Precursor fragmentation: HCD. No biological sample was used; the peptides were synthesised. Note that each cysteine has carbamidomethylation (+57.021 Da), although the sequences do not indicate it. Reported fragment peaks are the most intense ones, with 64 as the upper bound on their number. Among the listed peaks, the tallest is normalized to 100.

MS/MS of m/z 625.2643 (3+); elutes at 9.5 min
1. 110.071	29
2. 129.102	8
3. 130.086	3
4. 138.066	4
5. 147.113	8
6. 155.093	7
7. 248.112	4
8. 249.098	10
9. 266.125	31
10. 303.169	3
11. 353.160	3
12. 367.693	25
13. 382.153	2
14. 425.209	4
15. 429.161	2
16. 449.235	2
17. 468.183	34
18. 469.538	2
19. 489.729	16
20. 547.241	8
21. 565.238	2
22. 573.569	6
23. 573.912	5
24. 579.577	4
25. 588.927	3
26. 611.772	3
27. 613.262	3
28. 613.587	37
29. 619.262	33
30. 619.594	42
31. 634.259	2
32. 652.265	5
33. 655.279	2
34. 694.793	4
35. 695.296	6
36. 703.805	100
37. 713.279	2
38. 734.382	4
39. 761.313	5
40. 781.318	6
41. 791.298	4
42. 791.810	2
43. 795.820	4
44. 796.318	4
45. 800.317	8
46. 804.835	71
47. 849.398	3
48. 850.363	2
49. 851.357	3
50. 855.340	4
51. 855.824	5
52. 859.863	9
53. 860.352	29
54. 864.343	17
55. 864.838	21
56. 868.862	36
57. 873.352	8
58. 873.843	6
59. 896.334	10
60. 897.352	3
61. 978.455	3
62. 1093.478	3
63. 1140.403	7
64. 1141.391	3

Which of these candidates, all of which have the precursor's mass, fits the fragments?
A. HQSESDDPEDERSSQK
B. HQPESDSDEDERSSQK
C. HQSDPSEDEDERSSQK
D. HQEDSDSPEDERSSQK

C
Series b and y, matched ions: 19 for A, 20 for B, 28 for C and 17 for D.

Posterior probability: 0.99
Annotation: immonium H (110.071); y1-H2O+ (129.102); y1-NH3+ (130.086); y1+ (147.113); b2-H2O+ (248.112); b2-NH3+ (249.098); b2+ (266.125); y5++ (303.169); b3+ (353.160); y6++ (367.693); b7-H2O++ (382.153); y7++ (425.209); internal-DPSE (429.161); y4+ (449.235); b4+ (468.183); y8++ (489.729); y9++ (547.241); b5+ (565.238); y15+++ (579.577); y10++ (611.772); precursor-H2O+++ (619.262); precursor-NH3+++ (619.594); b6-H2O+ (634.259); b6+ (652.265); y11++ (655.279); y12-H2O++ (694.793); y12-NH3++ (695.296); y12++ (703.805); b12++ (713.279); y6+ (734.382); y13++ (761.313); b7+ (781.318); b14-H2O++ (791.298); b14-NH3++ (791.810); y14-H2O++ (795.820); y14-NH3++ (796.318); b14++ (800.317); y14++ (804.835); y7+ (849.398); b15-H2O++ (855.340); b15-NH3++ (855.824); y15-H2O++ (859.863); y15-NH3++ (860.352); b15++ (864.343); b15++ isotope (864.838); y15++ (868.862); b8+ (896.334); y8+ (978.455); y9+ (1093.478); b10+ (1140.403)